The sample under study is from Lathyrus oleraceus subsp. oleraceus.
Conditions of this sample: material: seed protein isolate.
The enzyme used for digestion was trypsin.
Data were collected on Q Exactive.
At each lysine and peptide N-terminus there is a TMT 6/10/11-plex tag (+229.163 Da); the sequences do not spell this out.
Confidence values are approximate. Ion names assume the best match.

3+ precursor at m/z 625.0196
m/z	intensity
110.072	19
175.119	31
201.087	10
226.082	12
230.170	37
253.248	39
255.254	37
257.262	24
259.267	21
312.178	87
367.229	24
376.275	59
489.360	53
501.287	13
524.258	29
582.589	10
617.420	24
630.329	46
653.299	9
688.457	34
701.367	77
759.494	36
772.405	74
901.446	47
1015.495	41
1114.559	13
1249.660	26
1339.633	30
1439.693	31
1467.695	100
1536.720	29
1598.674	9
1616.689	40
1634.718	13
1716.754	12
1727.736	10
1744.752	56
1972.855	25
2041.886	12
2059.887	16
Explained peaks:
- 230.170: tag ion
- 376.275: y1
- 489.360: y2
- 501.287: b3
- 617.420: y3
- 630.329: b4
- 688.457: y4
- 701.367: b5
- 759.494: y5
- 772.405: b6
- 901.446: b7
- 1015.495: b8
- 1114.559: b9
Peptide matches:
#1 AEAEAAENVAAQLK | near certain, 99%
Modifications: only the fixed ones
Calculated monoisotopic mass: 1872.0358 Da
Precursor error: +0.6 ppm
Intensity explained: 42%
Cleavages seen: 11 of 13
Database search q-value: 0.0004
Precursor neutral mass: 1872.037 Da